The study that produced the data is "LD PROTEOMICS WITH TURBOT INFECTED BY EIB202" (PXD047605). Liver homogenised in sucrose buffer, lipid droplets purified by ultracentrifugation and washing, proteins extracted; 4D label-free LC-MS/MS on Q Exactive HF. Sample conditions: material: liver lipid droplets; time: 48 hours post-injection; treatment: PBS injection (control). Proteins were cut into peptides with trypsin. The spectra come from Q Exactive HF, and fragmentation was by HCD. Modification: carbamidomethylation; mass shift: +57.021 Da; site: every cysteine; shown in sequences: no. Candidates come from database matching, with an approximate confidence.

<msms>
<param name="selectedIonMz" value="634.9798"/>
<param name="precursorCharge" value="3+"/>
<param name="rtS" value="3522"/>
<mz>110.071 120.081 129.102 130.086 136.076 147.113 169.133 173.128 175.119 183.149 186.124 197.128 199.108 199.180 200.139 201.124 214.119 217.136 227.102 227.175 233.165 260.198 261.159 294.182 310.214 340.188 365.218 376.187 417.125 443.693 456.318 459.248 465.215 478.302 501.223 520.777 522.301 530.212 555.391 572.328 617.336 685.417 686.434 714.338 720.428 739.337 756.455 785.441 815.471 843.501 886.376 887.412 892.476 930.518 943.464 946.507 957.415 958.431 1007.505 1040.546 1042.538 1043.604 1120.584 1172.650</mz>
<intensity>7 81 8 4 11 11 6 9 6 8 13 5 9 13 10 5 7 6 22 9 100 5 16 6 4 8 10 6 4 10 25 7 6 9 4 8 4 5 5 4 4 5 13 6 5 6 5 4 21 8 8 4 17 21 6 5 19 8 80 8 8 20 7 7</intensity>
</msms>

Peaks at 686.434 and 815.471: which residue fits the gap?
The two peaks differ by 129.037; this matches glutamate (E), residue mass 129.043.

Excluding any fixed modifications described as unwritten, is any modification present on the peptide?
Yes. Modification(s): oxidation on M7.

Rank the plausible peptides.
IMEHVEM(ox)AMEMVPVLK
Estimated confidence: 95%
Close rivals: -

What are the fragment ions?
110.071: immonium H
129.102: y1-H2O
130.086: y1-NH3
147.113: y1
217.136: a2
260.198: y2
443.693: b7^2
456.318: y4
555.391: y5
686.434: y6
739.337: b6
815.471: y7
886.376: b7
946.507: y8
957.415: b8
Probable co-eluting peptide: FIDGDEILAFK/2 at m/z 634.33, with b2 261.159, y2 294.182, y3 365.218, b3 376.187, y4 478.302, y6 720.428, y8 892.476, y9 1007.505, y10 1120.584